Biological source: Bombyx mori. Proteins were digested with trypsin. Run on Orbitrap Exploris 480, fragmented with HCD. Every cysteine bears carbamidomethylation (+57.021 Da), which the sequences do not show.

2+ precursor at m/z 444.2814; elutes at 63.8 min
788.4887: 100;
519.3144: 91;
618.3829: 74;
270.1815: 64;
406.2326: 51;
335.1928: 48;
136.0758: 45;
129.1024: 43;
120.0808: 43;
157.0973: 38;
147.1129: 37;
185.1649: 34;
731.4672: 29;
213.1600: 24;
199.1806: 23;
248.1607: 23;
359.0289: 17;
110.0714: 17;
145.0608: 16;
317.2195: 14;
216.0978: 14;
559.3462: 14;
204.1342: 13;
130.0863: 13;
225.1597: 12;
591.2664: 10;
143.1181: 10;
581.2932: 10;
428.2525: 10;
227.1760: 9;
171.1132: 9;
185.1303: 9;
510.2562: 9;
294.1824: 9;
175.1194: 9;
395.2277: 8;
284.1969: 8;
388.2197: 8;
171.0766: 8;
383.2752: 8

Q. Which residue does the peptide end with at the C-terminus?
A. Lysine, K.

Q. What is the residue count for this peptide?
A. It has 9 residues.

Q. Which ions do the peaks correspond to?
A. 129.1024 (a2); 130.0863 (y1-NH3); 143.1181 (int. GL-CO); 147.1129 (y1); 157.0973 (b2); 171.1132 (int. GL); 185.1303 (int. LA); 185.1649 (int. LV-CO); 213.1600 (int. LV); 248.1607 (y2); 270.1815 (b3); 284.1969 (int. VLA); 335.1928 (y3); 388.2197 (y4-H2O); 406.2326 (y4); 519.3144 (y5); 618.3829 (y6); 731.4672 (y7); 788.4887 (y8)

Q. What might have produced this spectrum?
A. VGLVLASTK
Confidence: very high

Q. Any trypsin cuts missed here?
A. No missed cleavages.

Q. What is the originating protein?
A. UDP-glucose:glycoprotein glucosyltransferase (A0A8R2R505), residues 536 to 544.